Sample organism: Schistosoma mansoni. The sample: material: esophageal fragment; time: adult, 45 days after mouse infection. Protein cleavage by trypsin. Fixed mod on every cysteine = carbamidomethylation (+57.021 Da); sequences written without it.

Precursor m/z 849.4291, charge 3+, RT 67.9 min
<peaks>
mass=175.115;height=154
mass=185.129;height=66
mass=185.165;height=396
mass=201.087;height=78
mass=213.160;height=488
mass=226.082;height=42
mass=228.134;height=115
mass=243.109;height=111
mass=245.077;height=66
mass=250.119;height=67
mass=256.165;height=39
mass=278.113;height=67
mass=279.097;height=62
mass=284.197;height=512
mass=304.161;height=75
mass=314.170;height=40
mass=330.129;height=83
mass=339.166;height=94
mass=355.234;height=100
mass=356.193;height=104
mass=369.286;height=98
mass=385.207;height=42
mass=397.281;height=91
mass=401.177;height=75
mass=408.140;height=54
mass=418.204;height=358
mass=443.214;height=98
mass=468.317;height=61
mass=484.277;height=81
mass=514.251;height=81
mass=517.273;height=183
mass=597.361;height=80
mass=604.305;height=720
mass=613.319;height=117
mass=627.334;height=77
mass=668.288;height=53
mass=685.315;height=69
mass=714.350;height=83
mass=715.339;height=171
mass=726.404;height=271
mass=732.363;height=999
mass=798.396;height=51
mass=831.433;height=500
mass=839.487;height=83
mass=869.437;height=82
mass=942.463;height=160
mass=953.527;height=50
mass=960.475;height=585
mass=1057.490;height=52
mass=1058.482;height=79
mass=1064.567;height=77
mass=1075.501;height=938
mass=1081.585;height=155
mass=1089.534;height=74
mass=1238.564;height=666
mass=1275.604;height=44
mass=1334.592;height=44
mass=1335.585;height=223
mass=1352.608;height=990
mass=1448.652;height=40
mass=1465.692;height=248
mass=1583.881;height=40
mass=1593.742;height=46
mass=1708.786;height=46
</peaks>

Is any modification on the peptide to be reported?
No modification to report.

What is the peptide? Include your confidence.
IVAIAEELNQLNYDEVQSVNER 0.99

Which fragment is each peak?
185.13 [AI internal], 185.17 [a2], 201.09 [AE internal], 213.16 [b2], 228.13 [LN internal], 243.11 [NQ internal], 245.08 [DE internal], 250.12 [NY-28 internal], 256.17 [AIA internal], 278.11 [NY internal], 279.10 [YD internal], 284.20 [b3], 304.16 [y2], 314.17 [IAE internal], 330.13 [AEE internal], 355.23 [VAIA internal], 356.19 [LNQ internal], 369.29 [a4], 385.21 [AIAE internal], 397.28 [b4], 401.18 [y3-17], 408.14 [YDE internal], 418.20 [y3], 443.21 [IAEE internal], 468.32 [b5], 517.27 [y4], 597.36 [b6], 604.31 [y5], 668.29 [y11-17^2+], 714.35 [y6-18], 715.34 [y6-17], 726.40 [b7], 732.36 [y6], 831.43 [y7], 839.49 [b8], 942.46 [y8-18], 953.53 [b9], 960.48 [y8], 1057.49 [y9-18], 1058.48 [y9-17], 1064.57 [b10-17], 1075.50 [y9], 1081.59 [b10], 1238.56 [y10], 1334.59 [y11-18], 1335.59 [y11-17], 1352.61 [y11], 1448.65 [y12-17], 1465.69 [y12], 1593.74 [y13]

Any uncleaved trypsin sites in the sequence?
None were missed.